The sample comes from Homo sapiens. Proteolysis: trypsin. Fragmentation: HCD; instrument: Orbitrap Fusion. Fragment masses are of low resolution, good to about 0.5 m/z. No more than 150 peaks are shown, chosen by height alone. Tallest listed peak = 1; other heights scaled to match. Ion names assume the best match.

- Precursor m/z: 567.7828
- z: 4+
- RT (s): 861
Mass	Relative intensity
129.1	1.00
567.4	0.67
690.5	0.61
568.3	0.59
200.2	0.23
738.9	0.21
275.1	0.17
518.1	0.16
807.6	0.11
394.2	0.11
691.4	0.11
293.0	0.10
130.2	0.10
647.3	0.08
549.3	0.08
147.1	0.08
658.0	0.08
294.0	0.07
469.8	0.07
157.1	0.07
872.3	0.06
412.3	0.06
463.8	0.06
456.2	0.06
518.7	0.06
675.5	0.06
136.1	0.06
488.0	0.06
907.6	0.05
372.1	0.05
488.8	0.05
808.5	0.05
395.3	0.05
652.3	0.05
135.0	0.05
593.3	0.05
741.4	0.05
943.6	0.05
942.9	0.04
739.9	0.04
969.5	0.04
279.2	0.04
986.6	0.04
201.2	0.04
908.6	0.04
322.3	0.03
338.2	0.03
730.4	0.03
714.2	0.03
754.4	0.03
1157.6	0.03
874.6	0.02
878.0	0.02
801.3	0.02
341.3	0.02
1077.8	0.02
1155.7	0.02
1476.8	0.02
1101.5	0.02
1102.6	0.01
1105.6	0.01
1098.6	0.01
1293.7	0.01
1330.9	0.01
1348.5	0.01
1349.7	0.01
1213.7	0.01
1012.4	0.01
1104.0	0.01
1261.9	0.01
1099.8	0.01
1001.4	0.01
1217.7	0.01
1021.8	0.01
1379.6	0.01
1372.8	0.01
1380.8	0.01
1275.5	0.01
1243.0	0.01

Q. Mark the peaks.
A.
y1 +K	147.1
y4 +GPA	372.1
y10	969.5
y11 +E	1098.6
y13^2+ +HG	647.3
y14^2+ +S	690.5
y15 +P	1476.8
y15^2+	738.9
y16^2+ +H	807.6
y18^2+ +AE	907.6
y19^2+ +A	942.9
y20^2+ +S	986.6
b2 +AK	200.2
y1-H2O	129.1
b3-H2O	279.2
y11 isotope	1099.8

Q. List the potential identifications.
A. AKPSAAEHPSHGEGPARSEGPAK (99%)

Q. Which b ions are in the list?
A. b2.

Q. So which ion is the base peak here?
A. m/z 129.1 represents y1-H2O, namely the last residue (K), charge 1+ after loss of water.